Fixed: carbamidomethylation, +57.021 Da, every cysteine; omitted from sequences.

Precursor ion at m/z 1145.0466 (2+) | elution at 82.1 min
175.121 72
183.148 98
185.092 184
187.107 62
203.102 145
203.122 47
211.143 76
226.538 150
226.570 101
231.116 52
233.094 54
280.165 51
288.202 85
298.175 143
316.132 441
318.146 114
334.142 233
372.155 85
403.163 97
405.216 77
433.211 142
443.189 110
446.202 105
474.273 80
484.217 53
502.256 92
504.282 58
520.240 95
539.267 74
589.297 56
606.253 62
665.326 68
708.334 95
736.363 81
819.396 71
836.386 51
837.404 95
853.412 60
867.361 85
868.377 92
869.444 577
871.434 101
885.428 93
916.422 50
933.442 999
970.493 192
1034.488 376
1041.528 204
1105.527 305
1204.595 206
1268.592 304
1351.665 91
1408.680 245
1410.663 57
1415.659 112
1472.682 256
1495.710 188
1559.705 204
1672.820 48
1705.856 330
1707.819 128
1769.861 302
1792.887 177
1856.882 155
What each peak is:
175.121  y1
183.148  internal PL-CO
185.092  b2-H2O
187.107  internal VS
203.102  b2
203.122  internal MV-CO
211.143  internal PL
231.116  internal MV
233.094  internal TM
280.165  internal SPL-H2O
288.202  y2
298.175  internal SPL
316.132  b3-H2O
318.146  internal MVS
334.142  b3
405.216  a4
433.211  b4
504.282  y4
520.240  b5
665.326  internal PLSGFY
708.334  y6
836.386  y8
869.444  y9-CH4SO
885.428  y17^2+
916.422  y9-NH3
933.442  y9
970.493  y10-CH4SO
1034.488  y10
1041.528  y11-CH4SO
1105.527  y11
1204.595  y12-CH4SO
1268.592  y12
1351.665  y13-CH4SO
1408.680  y14-CH4SO
1415.659  y13
1472.682  y14
1495.710  y15-CH4SO
1559.705  y15
1705.856  y17-CH4SO
1769.861  y17
1792.887  y18-CH4SO
1856.882  y18
Peptide: TTMVSPLSGFYATPGAGM[Oxidation]SEIR
Confidence: 0.99
Lower-ranked matches: -
PTMs: oxidation on M18 | Precursor mass error: -1.3 ppm | From protein: Aminotransferase (Ferpe_1560, H9UDN4) | Location: 350-371 | Precursor neutral mass: 2288.079 Da | Residues the ladder does not order: P6-L7, G15-A16, G17-M18, S19-E20

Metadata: The sample was sourced from Fervidobacterium pennivorans DSM 9078. The sample: strain: DSM 9078; genome: CP003260. The protease used was trypsin. The peptides were measured on Orbitrap Exploris 480.